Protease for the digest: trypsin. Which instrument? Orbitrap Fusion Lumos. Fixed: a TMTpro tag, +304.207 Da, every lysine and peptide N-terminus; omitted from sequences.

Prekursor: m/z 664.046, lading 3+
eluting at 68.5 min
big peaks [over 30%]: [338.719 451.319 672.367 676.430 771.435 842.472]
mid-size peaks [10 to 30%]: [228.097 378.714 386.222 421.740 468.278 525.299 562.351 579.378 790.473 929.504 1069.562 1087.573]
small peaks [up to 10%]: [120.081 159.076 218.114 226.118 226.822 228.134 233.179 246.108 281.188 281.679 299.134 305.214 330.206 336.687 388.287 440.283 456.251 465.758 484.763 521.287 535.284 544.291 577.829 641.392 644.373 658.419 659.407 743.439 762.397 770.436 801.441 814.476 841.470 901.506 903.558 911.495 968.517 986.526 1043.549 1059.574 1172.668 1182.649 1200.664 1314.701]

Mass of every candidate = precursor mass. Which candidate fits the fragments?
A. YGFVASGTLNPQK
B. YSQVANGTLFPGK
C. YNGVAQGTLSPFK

Answer: A, YGFVASGTLNPQK. The matched b and y ions number 16 for A, 2 for B and 2 for C.

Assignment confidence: 99%
Identified fragments:
mz,ion
120.08,imm F
159.08,internal-AS
226.12,internal-PQ
228.10,internal-SGT-H2O
228.13,internal-LN
246.11,internal-SGT
281.68,y2-NH3++
305.21,cleaved tag
330.21,y3-NH3++
338.72,y3++
440.28,a1+
451.32,y1+
468.28,b1+
525.30,b2+
562.35,y2-NH3+
579.38,y2+
644.37,a3+
658.42,y3-H2O+
659.41,y3-NH3+
672.37,b3+
676.43,y3+
743.44,a4+
771.44,b4+
790.47,y4+
814.48,a5+
842.47,b5+
901.51,a6+
903.56,y5+
911.50,b6-H2O+
929.50,b6+
968.52,b7-H2O+
986.53,b7+
1059.57,a8+
1069.56,b8-H2O+
1087.57,b8+
1172.67,a9+
1182.65,b9-H2O+
1200.66,b9+
1314.70,b10+